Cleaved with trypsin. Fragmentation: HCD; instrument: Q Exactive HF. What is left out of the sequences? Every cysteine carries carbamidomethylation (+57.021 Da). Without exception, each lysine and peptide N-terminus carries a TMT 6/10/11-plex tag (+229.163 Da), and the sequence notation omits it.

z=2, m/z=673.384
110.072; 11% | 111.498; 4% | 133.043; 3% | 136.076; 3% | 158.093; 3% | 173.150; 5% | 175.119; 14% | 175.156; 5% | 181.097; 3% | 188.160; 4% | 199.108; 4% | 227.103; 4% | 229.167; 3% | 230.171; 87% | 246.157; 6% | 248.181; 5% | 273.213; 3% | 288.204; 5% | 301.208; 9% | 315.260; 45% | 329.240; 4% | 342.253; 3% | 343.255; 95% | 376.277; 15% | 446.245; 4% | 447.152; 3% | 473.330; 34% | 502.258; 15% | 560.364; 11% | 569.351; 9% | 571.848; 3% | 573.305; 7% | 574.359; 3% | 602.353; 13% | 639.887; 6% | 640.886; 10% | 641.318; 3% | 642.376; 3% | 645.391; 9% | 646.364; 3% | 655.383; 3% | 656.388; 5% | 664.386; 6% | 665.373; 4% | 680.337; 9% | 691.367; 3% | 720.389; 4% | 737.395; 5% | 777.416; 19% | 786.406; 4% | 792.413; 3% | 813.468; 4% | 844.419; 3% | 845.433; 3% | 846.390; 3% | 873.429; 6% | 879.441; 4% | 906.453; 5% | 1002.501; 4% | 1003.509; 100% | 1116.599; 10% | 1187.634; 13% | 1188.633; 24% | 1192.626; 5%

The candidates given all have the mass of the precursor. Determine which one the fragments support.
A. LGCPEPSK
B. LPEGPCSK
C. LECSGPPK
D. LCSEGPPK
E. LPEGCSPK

E. Series b and y, matched ions: 6 for A, 8 for B, 6 for C, 6 for D and 12 for E.

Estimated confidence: 0.99
Identified fragments:
- Imm-C(cam), 133.043
- internal PE-CO, 199.108
- internal PE, 227.103
- intact tag, 230.171
- a1+, 315.260
- b1+, 343.255
- y1+, 376.277
- y2+, 473.330
- y7++, 502.258
- y3+, 560.364
- b3+, 569.351
- parent-H2O++, 664.386
- y4+, 720.389
- y5+, 777.416
- b5+, 786.406
- b6+, 873.429
- y6+, 906.453
- y7+, 1003.509